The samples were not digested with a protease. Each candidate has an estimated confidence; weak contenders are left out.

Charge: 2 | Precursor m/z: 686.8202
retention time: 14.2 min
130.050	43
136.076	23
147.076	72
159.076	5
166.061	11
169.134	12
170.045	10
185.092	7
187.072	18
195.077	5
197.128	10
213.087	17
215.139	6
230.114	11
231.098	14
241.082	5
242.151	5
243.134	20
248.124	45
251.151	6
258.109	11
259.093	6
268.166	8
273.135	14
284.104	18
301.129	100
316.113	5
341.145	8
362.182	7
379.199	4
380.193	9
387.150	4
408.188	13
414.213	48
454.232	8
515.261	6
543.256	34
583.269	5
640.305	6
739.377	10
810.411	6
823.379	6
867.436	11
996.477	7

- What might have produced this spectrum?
  1. YHIEPVAGEETQ, probability 99%

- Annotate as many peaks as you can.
  130.050 -> y1-17; 136.076 -> immonium Y; 147.076 -> y1; 159.076 -> int(GE-28); 169.134 -> int(PV-28); 187.072 -> int(GE); 197.128 -> int(PV); 215.139 -> int(IE-28); 230.114 -> y2-18; 231.098 -> y2-17; 241.082 -> int(EE-18); 243.134 -> int(IE); 248.124 -> y2; 251.151 -> int(HI); 258.109 -> int(AGE); 259.093 -> int(EE); 268.166 -> int(PVA); 273.135 -> a2; 301.129 -> b2; 316.113 -> int(GEE); 362.182 -> int(HIE-18); 380.193 -> int(HIE); 387.150 -> int(AGEE); 414.213 -> b3; 454.232 -> int(PVAGE); 515.261 -> a4; 543.256 -> b4; 583.269 -> int(PVAGEE); 640.305 -> b5; 739.377 -> b6; 810.411 -> b7; 867.436 -> b8; 996.477 -> b9

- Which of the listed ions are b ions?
  b2, b3, b4, b5, b6, b7, b8 and b9.

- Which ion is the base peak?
  Ion: b2. m/z: 301.129. Corresponds to the first 2 residues (YH), charge 1+.

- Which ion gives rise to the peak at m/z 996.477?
  The identity of the m/z 996.477 peak is b9: the first 9 residues (YHIEPVAGE), charge 1+.

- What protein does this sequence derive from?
  Ribulose bisphosphate carboxylase large chain (rbcL, P04991, Medicago sativa), residues 85 to 96.